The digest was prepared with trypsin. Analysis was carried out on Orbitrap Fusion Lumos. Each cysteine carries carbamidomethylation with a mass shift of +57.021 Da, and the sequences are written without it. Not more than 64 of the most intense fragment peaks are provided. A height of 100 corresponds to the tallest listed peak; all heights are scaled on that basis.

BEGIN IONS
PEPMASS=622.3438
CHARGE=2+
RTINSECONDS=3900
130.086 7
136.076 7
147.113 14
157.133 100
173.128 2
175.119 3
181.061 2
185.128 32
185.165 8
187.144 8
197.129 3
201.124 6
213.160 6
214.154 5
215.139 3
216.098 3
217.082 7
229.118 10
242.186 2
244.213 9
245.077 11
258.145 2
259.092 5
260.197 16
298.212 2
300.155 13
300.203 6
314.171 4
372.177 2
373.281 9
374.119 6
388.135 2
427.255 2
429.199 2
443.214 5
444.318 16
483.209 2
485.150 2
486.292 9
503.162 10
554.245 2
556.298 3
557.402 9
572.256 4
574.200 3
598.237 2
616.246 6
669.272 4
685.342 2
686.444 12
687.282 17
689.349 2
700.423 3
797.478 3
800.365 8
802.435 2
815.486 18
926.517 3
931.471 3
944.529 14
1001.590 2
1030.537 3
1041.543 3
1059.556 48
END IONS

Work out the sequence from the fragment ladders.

The 2+ precursor ion, m/z 622.3438, has neutral mass 1242.673 Da.

y series, C-terminal residue first, counted from water plus a proton (19.018):
y1 147.113: +128.095 = K
y2 260.197: +113.084 = L/I
y3 373.281: +113.084 = L/I
y4 444.318: +71.037 = A
y5 557.402: +113.084 = L/I
y6 686.444: +129.042 = E
y7 815.486: +129.042 = E
y8 944.529: +129.043 = E
y9 1059.556: +115.027 = D
Taking the last y ion from MH+ leaves 184.12 = a gap consistent with A + L/I

Reading the b ions from the N-terminus, with a proton (1.007) as the start:
b2 185.128: +184.121 = a gap consistent with A + L/I
b3 300.155: +115.027 = D
b4 429.199: +129.044 = E
b6 687.282: +258.083 = maybe E + E
b7 800.365: +113.083 = L/I

Sequence with mass gaps: (184.121 Da)DEEELALLK. I and L are not distinguished.

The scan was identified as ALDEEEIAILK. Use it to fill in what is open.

AL weighs 184.121, for the gap of 184.121.
The peptide's calculated mass is 1242.671 Da.

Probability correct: 0.99
Labelled peaks: 130.086 y1-NH3; 147.113 y1; 157.133 a2; 185.128 b2; 201.124 int(LD-CO); 217.082 int(DE-CO); 229.118 int(LD); 242.186 y2-H2O; 245.077 int(DE); 259.092 int(EE); 260.197 y2; 298.212 int(IAI); 300.155 b3; 314.171 int(EIA); 372.177 int(EEI); 373.281 y3; 374.119 int(DEE); 388.135 int(EEE); 427.255 int(EIAI); 429.199 b4; 443.214 int(EEIA); 444.318 y4; 503.162 int(DEEE); 557.402 y5; 669.272 b6-H2O; 686.444 y6; 687.282 b6; 797.478 y7-H2O; 800.365 b7; 815.486 y7; 926.517 y8-H2O; 944.529 y8; 1041.543 y9-H2O; 1059.556 y9